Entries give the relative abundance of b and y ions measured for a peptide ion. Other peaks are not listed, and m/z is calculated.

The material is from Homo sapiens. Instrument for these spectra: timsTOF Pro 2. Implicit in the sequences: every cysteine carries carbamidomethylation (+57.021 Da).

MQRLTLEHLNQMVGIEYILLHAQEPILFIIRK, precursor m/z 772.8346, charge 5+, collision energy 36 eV
395.271[33] = y6++; 416.298[36] = y3; 500.339[53] = y8++; 505.266[45] = b8++; 529.382[40] = y4; 561.808[30] = b9++;
618.830[28] = b10++; 664.408[38] = y11++; 676.450[100] = y5; 682.859[23] = b11++; 732.938[14] = y12++; 743.423[17] = b6;
748.379[48] = b12++; 789.480[29] = y13++; 789.535[62] = y6; 797.913[25] = b13++; 826.424[39] = b14++; 846.022[25] = y14++;
872.466[31] = b7; 882.966[29] = b15++; 902.564[21] = y15++; 902.619[30] = y7; 947.487[47] = b16++; 984.096[40] = y16++;
999.671[38] = y8; 1009.525[36] = b8; 1029.019[42] = b17++; 1048.617[23] = y17++; 1085.561[29] = b18++; 1105.159[30] = y18++;
1122.609[19] = b9; 1128.714[35] = y9; 1133.670[29] = y19++; 1183.204[21] = y20++; 1256.772[13] = y10; 1464.869[14] = y12

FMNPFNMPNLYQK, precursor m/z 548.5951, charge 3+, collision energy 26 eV
279.116[38] = b2; 381.711[43] = y6++; 438.235[28] = y3; 447.231[37] = y7++; 551.319[32] = y4; 637.280[32] = b5;
665.362[46] = y5; 683.335[26] = y11++; 751.323[16] = b6; 762.414[100] = y6; 882.364[34] = b7; 893.455[31] = y7;
1007.498[53] = y8; 1154.566[14] = y9

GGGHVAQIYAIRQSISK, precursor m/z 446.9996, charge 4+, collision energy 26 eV
309.131[61] = b4; 347.229[18] = y3; 359.714[70] = y6++; 408.199[41] = b5; 416.256[57] = y7++; 451.775[65] = y8++;
479.236[53] = b6; 533.306[100] = y9++; 562.320[26] = y5; 589.848[44] = y10++; 607.295[48] = b7; 718.421[38] = y6;
720.379[6] = b8; 831.505[60] = y7; 902.542[13] = y8; 1065.605[24] = y9

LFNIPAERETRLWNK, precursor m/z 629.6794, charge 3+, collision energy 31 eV
375.203[32] = b3; 409.238[32] = y6++; 447.235[15] = y3; 488.287[19] = b4; 551.809[43] = y8++; 651.849[17] = y10++;
664.359[24] = b11++; 700.376[71] = y11++; 756.918[35] = y12++; 813.939[71] = y13++; 813.941[100] = b13++; 870.963[25] = b14++;
887.473[32] = y14++

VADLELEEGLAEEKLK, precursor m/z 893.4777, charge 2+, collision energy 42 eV
388.292[65] = y3; 399.224[24] = b4; 528.266[75] = b5; 641.350[57] = b6; 646.377[53] = y5; 717.414[27] = y6;
770.393[69] = b7; 830.498[67] = y7; 887.520[61] = y8; 899.436[36] = b8; 1016.562[85] = y9; 1069.541[100] = b10;
1145.605[46] = y10; 1258.689[77] = y11; 1269.621[42] = b12; 1398.663[8] = b13

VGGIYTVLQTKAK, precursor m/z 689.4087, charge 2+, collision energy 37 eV
327.203[59] = b4; 447.293[100] = y4; 591.314[62] = b6; 688.435[75] = y6; 690.382[80] = b7; 787.504[39] = y7;
888.551[32] = y8; 1051.615[96] = y9; 1278.742[52] = y12

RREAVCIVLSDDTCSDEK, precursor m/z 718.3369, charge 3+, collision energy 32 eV
276.155[59] = y2; 391.182[97] = y3; 492.774[82] = b8++; 549.316[74] = b9++; 592.832[80] = b10++; 638.245[73] = y5;
758.383[66] = b13++; 939.428[29] = b16++; 1003.949[100] = b17++; 1056.379[43] = y9; 1169.463[54] = y10

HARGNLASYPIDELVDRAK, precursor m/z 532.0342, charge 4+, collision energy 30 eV
325.180[57] = b6++; 360.699[48] = b7++; 404.215[64] = b8++; 485.746[93] = b9++; 489.278[6] = y4; 529.796[32] = y9++;
534.273[51] = b10++; 578.322[10] = y10++; 588.346[51] = y5; 590.815[17] = b11++; 648.328[35] = b12++; 701.430[21] = y6;
712.849[40] = b13++; 720.390[21] = b7; 807.422[37] = b8; 830.473[26] = y7; 945.500[100] = y8; 970.485[31] = b9;
1058.584[26] = y9; 1155.637[18] = y10

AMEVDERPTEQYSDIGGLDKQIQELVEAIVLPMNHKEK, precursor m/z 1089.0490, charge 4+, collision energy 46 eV
332.127[62] = b3; 498.768[92] = y8++; 675.265[100] = b6; 831.367[46] = b7; 882.891[98] = b15++; 883.445[78] = y7;
996.530[65] = y8; 1053.968[100] = b19++; 1095.598[76] = y9; 1181.644[8] = y20++; 1367.137[48] = b24++; 1629.795[8] = b29++